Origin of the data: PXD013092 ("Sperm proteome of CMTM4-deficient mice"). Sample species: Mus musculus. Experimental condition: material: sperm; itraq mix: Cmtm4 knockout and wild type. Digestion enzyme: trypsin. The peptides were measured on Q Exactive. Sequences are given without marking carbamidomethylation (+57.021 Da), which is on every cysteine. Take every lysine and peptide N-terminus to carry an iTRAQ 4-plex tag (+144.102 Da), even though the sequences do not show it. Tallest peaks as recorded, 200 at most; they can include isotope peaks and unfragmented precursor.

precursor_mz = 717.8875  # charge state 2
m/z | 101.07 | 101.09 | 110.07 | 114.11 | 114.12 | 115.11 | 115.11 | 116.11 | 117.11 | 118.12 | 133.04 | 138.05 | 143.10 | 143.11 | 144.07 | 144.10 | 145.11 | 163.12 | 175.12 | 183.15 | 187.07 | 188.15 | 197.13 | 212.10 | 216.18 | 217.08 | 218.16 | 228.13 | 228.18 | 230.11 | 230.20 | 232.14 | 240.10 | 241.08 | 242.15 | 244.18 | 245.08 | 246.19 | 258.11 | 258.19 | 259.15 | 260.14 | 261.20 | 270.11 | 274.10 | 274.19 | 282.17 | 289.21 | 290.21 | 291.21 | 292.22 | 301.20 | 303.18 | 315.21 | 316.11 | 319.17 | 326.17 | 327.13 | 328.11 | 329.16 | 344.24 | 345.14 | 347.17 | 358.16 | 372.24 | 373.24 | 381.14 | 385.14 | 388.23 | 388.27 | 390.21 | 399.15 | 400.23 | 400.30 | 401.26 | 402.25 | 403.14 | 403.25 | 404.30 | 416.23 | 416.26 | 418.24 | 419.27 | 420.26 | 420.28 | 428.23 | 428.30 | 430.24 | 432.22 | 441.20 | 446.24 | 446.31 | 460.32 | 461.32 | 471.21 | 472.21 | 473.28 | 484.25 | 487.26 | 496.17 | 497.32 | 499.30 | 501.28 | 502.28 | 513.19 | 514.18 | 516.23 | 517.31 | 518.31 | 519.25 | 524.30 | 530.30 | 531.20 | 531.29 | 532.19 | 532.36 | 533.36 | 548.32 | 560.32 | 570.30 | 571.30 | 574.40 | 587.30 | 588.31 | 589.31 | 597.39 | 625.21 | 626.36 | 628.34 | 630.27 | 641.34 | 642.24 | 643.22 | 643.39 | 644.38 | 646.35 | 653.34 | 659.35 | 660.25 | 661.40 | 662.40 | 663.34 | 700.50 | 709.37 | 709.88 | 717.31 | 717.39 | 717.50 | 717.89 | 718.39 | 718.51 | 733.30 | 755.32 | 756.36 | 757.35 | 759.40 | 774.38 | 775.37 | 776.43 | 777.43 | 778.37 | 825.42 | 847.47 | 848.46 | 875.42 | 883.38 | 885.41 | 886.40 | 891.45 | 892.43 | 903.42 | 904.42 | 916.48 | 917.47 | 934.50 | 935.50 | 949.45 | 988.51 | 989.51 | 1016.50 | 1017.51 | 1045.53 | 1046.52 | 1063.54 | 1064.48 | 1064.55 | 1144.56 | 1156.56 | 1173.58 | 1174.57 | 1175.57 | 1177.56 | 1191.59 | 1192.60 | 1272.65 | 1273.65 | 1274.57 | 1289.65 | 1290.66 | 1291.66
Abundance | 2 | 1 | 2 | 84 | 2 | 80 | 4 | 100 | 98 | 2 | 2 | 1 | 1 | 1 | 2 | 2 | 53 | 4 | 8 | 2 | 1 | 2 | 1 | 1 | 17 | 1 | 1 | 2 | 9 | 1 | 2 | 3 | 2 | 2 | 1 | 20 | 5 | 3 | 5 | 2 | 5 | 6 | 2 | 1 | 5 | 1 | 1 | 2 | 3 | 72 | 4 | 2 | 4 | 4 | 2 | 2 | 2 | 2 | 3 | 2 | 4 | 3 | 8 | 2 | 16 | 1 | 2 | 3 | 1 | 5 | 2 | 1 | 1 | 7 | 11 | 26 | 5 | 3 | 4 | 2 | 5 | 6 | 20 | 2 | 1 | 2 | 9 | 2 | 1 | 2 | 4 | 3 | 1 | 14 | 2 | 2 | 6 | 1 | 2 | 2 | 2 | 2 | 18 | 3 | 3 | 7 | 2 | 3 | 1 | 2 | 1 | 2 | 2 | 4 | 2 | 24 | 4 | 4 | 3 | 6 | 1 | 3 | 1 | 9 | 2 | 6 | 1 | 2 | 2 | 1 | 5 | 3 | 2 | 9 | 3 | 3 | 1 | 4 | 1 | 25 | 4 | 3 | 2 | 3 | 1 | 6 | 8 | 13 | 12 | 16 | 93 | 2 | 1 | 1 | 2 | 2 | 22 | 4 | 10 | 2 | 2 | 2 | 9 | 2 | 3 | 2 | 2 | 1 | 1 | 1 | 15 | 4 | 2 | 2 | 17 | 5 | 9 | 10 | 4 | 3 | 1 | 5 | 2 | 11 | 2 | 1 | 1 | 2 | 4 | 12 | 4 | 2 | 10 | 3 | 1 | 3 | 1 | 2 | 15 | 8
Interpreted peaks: 291.21 -> y1 +K, 419.27 -> y2 +Q, 532.36 -> y3 +L, 661.40 -> y4 +E, 776.43 -> y5 +D, 847.47 -> y6 +A, 934.50 -> y7 +S, 1063.54 -> y8 +E, 1191.59 -> y9 +Q, 244.18 -> b1 +V, 372.24 -> b2 +Q, 501.28 -> b3 +E, 588.31 -> b4 +S, 659.35 -> b5 +A, 774.38 -> b6 +D, 903.42 -> b7 +E, 1016.50 -> b8 +L, 1144.56 -> b9 +Q, 274.19 -> y1-NH3, 401.26 -> y2-H2O, 402.25 -> y2-NH3, 643.39 -> y4-H2O, 759.40 -> y5-NH3, 916.48 -> y7-H2O, 917.47 -> y7-NH3, 1045.53 -> y8-H2O, 1046.52 -> y8-NH3, 1173.58 -> y9-H2O, 1174.57 -> y9-NH3, 587.30 -> y9-H2O(2+), 484.25 -> b3-NH3, 570.30 -> b4-H2O, 641.34 -> b5-H2O, 756.36 -> b6-H2O, 757.35 -> b6-NH3, 885.41 -> b7-H2O, 216.18 -> a1, 344.24 -> a2, 473.28 -> a3, 560.32 -> a4, 875.42 -> a7, 988.51 -> a8, 709.37 -> precursor-NH3(2+), 717.89 -> precursor(2+), 187.07 -> int. AD, 217.08 -> int. ES, 230.11 -> int. QE-CO, 240.10 -> int. QE-H2O, 242.15 -> int. LQ, 245.08 -> int. DE, 258.11 -> int. QE, 274.10 -> int. SAD, 316.11 -> int. ADE, 327.13 -> int. QES-H2O, 345.14 -> int. QES, 358.16 -> int. DEL, 403.14 -> int. ESAD, 101.07 -> imm(Q), 145.11 -> whole tag, 114.11 -> reporter, 114.12 -> reporter, 115.11 -> reporter, 115.11 -> reporter, 116.11 -> reporter, 117.11 -> reporter, 118.12 -> reporter M+1, 292.22 -> y1 M+1, 373.24 -> b2 M+1, 403.25 -> y2-NH3 M+1, 420.28 -> y2 M+1, 502.28 -> b3 M+1, 533.36 -> y3 M+1, 571.30 -> b4-H2O M+1, 589.31 -> b4 M+1, 662.40 -> y4 M+1, 709.88 -> precursor-NH3(2+) M+1, 718.39 -> precursor(2+) M+1, 777.43 -> y5 M+1, 848.46 -> y6 M+1, 904.42 -> b7 M+1, 935.50 -> y7 M+1, 989.51 -> a8 M+1, 1017.51 -> b8 M+1, 1175.57 -> y9-NH3 M+1, 1192.60 -> y9 M+1
Peptide matches:
#1 VQESADELQK (confidence 99%)
Mods: only the fixed ones; Elemental formula: C55[13C]6H103N15[15N]2O22; Calculated monoisotopic mass: 1433.7606 Da; Precursor mass error: -0.1 ppm; Cleavages seen: 9 of 9; Precursor neutral mass: 1433.760 Da